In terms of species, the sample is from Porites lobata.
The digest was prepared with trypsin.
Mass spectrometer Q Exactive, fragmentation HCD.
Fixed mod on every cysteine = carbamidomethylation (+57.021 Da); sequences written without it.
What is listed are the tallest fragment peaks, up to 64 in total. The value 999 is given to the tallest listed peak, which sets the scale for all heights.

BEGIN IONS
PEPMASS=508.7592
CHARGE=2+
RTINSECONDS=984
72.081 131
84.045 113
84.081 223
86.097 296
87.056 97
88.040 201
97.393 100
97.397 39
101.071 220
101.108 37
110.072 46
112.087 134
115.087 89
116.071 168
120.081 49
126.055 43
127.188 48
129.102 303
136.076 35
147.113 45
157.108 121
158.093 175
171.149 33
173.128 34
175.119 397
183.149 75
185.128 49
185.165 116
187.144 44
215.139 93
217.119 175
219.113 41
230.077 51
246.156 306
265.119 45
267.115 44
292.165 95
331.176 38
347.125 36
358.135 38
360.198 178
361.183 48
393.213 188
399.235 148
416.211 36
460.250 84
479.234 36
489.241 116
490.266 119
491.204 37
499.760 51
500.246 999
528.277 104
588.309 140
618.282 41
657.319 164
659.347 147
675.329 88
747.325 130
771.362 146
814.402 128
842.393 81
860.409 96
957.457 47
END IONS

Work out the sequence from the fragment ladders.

The 2+ precursor at m/z 508.7592 corresponds to a neutral mass of 1015.504 Da.

y series from the C-terminal end, starting value H2O + H+ (19.018):
y1 175.119: +156.101 = R
y2 246.156: +71.037 = A
y3 360.198: +114.042 = N
y4 489.241: +129.043 = E
y5 618.282: +129.041 = E
y6 747.325: +129.043 = E
y7 860.409: +113.084 = L/I
Final y -> MH+: 156.10 = R

b series, read from the N-terminus, beginning at a proton (1.007):
b ion 399.235: +398.228 = an unassigned stretch
b ion 528.277: +129.042 = E
b ion 657.319: +129.042 = E
b ion 771.362: +114.043 = N
b ion 842.393: +71.031 = A
From the last b ion to the whole peptide (MH+ - H2O): 156.11 = R

With a calculated mass of 1015.505 Da, RIEEENAR is the matched peptide. The ladders do not distinguish L from I.

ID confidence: firm
Annotated peaks: immonium E-H2O (84.045), immonium L/I (86.097), immonium N (87.056), immonium R-NH3 (112.087), y1-H2O (157.108), y1-NH3 (158.093), y1 (175.119), y2 (246.156), y3 (360.198), b3 (399.235), y4 (489.241), precursor-NH3(2+) (500.246), b4 (528.277), y5 (618.282), b5 (657.319), y6 (747.325), b6 (771.362), a7 (814.402), b7 (842.393), y7 (860.409)
Likely co-fragmented peptide: NDQAQVDAR/2 at m/z 508.74, with b2 (230.077), b3 (358.135), y3 (361.183), y4 (460.250), y5 (588.309), y6 (659.347)